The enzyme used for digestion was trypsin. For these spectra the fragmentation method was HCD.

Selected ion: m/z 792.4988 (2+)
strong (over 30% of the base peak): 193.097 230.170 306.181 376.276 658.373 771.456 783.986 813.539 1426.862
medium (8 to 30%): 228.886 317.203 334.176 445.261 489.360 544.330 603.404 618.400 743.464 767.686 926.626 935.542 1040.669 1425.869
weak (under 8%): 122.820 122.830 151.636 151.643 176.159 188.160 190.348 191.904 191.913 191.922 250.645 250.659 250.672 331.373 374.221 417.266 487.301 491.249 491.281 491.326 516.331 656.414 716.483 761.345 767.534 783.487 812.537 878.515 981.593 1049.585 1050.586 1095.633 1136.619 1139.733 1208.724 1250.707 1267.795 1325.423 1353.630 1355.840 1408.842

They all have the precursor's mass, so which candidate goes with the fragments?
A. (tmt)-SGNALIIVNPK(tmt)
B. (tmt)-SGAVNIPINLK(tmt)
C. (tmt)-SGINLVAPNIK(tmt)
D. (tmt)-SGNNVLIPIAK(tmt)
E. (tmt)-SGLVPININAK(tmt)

Best fit: B

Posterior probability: 99%
Fragment matches:
- tag ion, 230.170
- b1, 317.203
- b2, 374.221
- y1, 376.276
- a3, 417.266
- b3, 445.261
- y2, 489.360
- a4, 516.331
- b4, 544.330
- y3, 603.404
- b5, 658.373
- y4, 716.483
- a6, 743.464
- b6, 771.456
- p-H2O++, 783.487
- p-NH3++, 783.986
- y5, 813.539
- y6, 926.626
- b8, 981.593
- y7, 1040.669
- b9, 1095.633
- y8, 1139.733
- b10, 1208.724
- y10, 1267.795